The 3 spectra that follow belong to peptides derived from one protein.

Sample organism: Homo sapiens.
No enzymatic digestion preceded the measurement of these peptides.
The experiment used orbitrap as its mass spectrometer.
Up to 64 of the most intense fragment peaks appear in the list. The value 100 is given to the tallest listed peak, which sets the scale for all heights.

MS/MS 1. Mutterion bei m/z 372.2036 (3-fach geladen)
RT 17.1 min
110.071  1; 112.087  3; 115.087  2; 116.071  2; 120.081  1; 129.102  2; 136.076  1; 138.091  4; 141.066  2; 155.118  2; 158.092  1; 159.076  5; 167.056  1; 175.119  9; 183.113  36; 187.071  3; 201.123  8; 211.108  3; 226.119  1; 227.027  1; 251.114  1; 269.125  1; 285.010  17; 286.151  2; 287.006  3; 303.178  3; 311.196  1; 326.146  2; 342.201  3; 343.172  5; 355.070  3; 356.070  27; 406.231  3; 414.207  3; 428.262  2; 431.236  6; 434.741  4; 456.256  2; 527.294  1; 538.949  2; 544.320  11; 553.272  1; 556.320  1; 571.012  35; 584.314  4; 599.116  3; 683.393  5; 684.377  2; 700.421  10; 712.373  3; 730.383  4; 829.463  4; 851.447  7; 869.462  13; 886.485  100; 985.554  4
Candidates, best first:
#1 EVGERLQQR [99%]
Labelled peaks: 175.119: y1 +R, 303.178: y2 +Q, 431.236: y3 +Q, 544.320: y4 +L, 700.421: y5 +R, 829.463: y6 +E, 886.485: y7 +G, 985.554: y8 +V, 158.092: y1-NH3, 286.151: y2-NH3, 414.207: y3-NH3, 527.294: y4-NH3, 683.393: y5-NH3, 342.201: y5-NH3^2, 406.231: y6-H2O^2, 869.462: y7-NH3, 434.741: y7-H2O^2, 211.108: b2-H2O, 553.272: b5-H2O, 201.123: a2, 159.076: internal GE-CO, 187.071: internal GE, 343.172: internal GER, 456.256: internal GERL, 112.087: imm. R-NH3

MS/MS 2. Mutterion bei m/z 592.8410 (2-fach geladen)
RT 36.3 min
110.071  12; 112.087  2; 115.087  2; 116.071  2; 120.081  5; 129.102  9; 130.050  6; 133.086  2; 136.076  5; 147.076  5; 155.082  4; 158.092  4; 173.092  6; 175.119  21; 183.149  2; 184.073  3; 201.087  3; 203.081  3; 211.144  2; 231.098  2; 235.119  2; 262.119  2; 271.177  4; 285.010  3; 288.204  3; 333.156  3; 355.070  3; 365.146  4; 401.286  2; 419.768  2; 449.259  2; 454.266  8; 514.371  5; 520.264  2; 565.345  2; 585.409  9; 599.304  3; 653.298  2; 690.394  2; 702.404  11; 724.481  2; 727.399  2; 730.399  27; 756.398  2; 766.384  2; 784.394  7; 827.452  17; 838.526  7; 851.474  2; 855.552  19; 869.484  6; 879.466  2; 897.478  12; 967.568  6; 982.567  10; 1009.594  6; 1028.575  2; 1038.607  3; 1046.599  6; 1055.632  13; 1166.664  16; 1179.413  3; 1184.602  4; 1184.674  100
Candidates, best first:
#1 EAENRALILR [99%]
Labelled peaks: 175.119: y1 +R, 288.204: y2 +L, 401.286: y3 +I, 514.371: y4 +L, 585.409: y5 +A, 855.552: y7 +NR, 1055.632: y9 +AE, 201.087: b2 +EA, 784.394: b7, 897.478: b8 +I, 158.092: y1-NH3, 271.177: y2-NH3, 724.481: y6-NH3, 838.526: y7-NH3, 419.768: y7-NH3^2, 967.568: y8-NH3, 1038.607: y9-NH3, 653.298: b6-H2O, 766.384: b7-H2O, 879.466: b8-H2O, 173.092: a2, 756.398: a7, 869.484: a8, 1184.674: precursor, 112.087: imm. R-NH3

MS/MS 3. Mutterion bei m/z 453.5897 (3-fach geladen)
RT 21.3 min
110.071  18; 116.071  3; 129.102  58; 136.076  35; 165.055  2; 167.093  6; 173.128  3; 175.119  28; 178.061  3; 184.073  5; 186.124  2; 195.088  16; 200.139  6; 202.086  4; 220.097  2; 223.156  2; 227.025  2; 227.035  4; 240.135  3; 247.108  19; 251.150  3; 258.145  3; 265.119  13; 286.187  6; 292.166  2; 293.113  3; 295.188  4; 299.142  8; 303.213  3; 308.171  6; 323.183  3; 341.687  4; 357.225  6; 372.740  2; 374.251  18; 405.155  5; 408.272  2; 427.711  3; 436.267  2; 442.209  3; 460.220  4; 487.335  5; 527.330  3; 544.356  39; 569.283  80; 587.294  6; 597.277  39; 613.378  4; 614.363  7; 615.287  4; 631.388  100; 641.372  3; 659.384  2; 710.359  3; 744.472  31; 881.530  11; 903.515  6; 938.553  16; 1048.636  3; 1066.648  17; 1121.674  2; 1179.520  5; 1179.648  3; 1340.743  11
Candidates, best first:
#1 EYKGHLSGLAKR [99%]
Labelled peaks: 175.119: y1 +R, 303.213: y2 +K, 374.251: y3 +A, 487.335: y4 +L, 544.356: y5 +G, 631.388: y6 +S, 744.472: y7 +L, 372.740: y7^2, 881.530: y8 +H, 938.553: y9 +G, 1066.648: y10 +K, 293.113: b2 +EY, 615.287: b5 +KGH, 286.187: y2-NH3, 357.225: y3-NH3, 527.330: y5-NH3, 613.378: y6-H2O, 614.363: y6-NH3, 1048.636: y10-H2O, 460.220: b4-H2O, 597.277: b5-H2O, 299.142: b5-H2O^2, 710.359: b6-H2O, 427.711: b8-H2O^2, 265.119: a2, 587.294: a5, 167.093: internal GH-CO, 186.124: internal KG, 195.088: internal GH, 200.139: internal AK, 223.156: internal HL-CO, 240.135: internal LSG-H2O, 251.150: internal HL, 258.145: internal LSG, 292.166: internal YK, 308.171: internal GHL, 323.183: internal KGH, 436.267: internal KGHL, 110.071: imm. H, 136.076: imm. Y

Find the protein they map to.
Plectin (PLEC, Q15149).